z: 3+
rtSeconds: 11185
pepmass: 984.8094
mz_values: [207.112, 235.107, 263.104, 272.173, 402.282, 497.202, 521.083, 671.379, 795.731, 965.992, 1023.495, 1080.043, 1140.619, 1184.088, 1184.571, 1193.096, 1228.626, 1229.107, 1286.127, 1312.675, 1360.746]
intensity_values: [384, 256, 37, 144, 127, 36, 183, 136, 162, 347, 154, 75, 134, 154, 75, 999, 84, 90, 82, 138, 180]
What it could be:
- SFFDAPEIDGSVFIDGDHGFKPGDKVR, fairly confident, 90%
Theoretical neutral mass: 2951.4090 Da
Precursor mass error: -0.9 ppm
Intensity explained: 81%
Bond coverage: 11 of 26
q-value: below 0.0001
Source protein: Ribosomal protein uS12 methylthiotransferase RimO (rimO, Q88NL0)
Protein positions: 401-427
Species: Pseudomonas putida
Order not fixed by the main ion series: S1-F2, P6-E7, G10-D15, G16-D17, H18-K21, P22-D24, K25-R27
Matched peaks: y3 = 402.282, y6 = 671.379, y10 = 1140.619, y12 = 1312.675, y18^2+ = 965.992, y19^2+ = 1023.495, y20^2+ = 1080.043, y22^2+ = 1193.096, y23^2+ = 1228.626, y24^2+ = 1286.127, b2 = 235.107, b4 = 497.202, y22-H2O^2+ = 1184.088, y22-NH3^2+ = 1184.571, a2 = 207.112, int. FD = 263.104

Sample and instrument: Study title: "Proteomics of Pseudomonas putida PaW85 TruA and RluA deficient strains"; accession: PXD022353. The analysed material came from Pseudomonas putida KT2440. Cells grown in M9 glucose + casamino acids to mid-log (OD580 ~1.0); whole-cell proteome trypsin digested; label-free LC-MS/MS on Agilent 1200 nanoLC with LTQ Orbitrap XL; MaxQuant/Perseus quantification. Sample conditions: strain: PaW85 (KT2440 isogenic); material: whole cells; genotype: truA deletion; medium: M9 glucose + casamino acids; time: mid-log phase. enzyme=trypsin. Note that the instrument was LTQ Orbitrap XL.